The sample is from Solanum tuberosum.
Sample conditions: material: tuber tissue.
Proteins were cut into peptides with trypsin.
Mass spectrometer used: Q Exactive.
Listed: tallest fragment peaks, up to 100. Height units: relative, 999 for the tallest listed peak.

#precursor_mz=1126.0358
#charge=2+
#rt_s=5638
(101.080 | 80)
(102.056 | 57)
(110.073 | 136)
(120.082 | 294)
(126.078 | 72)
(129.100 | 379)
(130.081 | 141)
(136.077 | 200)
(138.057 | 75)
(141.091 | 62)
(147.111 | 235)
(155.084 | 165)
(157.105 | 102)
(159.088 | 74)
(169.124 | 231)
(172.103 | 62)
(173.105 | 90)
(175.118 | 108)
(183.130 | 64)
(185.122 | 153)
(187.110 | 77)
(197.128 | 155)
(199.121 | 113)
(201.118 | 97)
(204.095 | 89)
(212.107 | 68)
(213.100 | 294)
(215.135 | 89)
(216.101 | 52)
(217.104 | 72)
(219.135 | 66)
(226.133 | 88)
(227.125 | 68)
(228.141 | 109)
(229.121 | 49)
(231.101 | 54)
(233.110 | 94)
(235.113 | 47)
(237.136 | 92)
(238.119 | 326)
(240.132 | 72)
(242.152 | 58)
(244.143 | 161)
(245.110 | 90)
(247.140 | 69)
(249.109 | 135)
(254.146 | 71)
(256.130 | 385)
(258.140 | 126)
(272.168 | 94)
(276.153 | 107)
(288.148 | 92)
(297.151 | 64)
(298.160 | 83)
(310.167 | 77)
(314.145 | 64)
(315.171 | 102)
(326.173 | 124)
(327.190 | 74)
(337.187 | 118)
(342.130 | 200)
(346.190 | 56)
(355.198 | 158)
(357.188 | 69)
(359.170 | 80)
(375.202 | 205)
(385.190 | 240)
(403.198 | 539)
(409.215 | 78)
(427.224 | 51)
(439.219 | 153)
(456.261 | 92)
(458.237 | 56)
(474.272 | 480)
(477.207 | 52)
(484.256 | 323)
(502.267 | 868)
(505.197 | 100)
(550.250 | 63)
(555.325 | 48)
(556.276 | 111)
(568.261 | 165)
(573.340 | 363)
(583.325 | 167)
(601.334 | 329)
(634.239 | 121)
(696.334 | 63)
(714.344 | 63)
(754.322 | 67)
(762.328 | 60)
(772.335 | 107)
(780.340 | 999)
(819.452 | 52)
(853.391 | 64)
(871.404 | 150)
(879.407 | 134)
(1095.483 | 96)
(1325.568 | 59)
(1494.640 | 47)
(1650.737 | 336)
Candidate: VPGTFVPDLTESEVPDEYEK
Conf.: very high
Modifications: none
Precursor error: -0.4 ppm
Share of listed intensity explained: 52%
Cleavages seen: 12 of 19
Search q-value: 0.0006
Residues whose order the peaks leave open: V1-P2, G3-T4, P7-L9, T10-E11, S12-E13, P15-D16
Peak identities: 147.111 [y1], 276.153 [y2], 439.219 [y3], 568.261 [y4], 780.340 [y6], 879.407 [y7], 1095.483 [y9], 1325.568 [y11], 1650.737 [y14], 197.128 [b2], 355.198 [b4], 502.267 [b5], 601.334 [b6], 550.250 [y4-H2O], 762.328 [y6-H2O], 337.187 [b4-H2O], 484.256 [b5-H2O], 583.325 [b6-H2O], 474.272 [a5], 573.340 [a6], 238.119 [internal-PGT-H2O], 256.130 [internal-PGT], 326.173 [internal-PDL], 342.130 [internal-PDE], 403.198 [internal-PGTF], 634.239 [internal-PDEYE], 102.056 [E immonium], 120.082 [F immonium], 136.077 [Y immonium]